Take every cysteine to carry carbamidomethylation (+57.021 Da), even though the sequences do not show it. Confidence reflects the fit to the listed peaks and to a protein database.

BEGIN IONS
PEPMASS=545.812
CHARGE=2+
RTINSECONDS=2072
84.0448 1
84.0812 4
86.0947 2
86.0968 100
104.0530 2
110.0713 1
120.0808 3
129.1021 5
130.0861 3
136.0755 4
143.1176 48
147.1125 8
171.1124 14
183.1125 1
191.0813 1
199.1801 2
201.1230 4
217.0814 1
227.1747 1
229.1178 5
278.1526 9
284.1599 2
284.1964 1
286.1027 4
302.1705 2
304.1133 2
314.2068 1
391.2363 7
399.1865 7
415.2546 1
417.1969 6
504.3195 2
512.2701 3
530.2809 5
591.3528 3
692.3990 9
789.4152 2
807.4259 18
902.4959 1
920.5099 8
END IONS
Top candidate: GLIDTSIIMK, secure
Modifications: none | Formula: C48H87N11O15S | Calculated monoisotopic mass: 1089.6104 Da | Share of listed intensity explained: 91% | Bonds covered: 8 of 9 | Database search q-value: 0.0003 | Protein: Phosphate butyryltransferase (SAMN05660923_01084, A0A1H2VDI0) | Protein positions: 98-107 | Order not fixed by the main ion series: G1-L2
Marked peaks: y1 147.1125, y2 278.1526, y3 391.2363, y4 504.3195, y5 591.3528, y6 692.3990, y7 807.4259, y8 920.5099, b2 171.1124, b3 284.1964, y1-H2O 129.1021, y1-NH3 130.0861, y7-H2O 789.4152, y8-H2O 902.4959, a2 143.1176, internal SI-H2O 183.1125, internal LI-CO 199.1801, internal SI 201.1230, internal DT 217.0814, internal LI 227.1747, internal ID 229.1178, internal TSI-H2O 284.1599, internal DTS-H2O 286.1027, internal TSI 302.1705, internal DTS 304.1133, internal SII 314.2068, internal TSII 415.2546, internal IDTS 417.1969, immonium K-NH3 84.0812, immonium L/I 86.0968, immonium M 104.0530

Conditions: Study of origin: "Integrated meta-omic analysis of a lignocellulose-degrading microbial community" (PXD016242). The sample: organism: SEM1b microbial consortium (Ruminiclostridium thermocellum, Coprothermobacter proteolyticus, Methanothermobacter thermautotrophicus and others); material: cells from culture; medium: spruce cellulose medium; time: 13 h. Protease: trypsin. MS/MS on Q Exactive, fragmentation by HCD.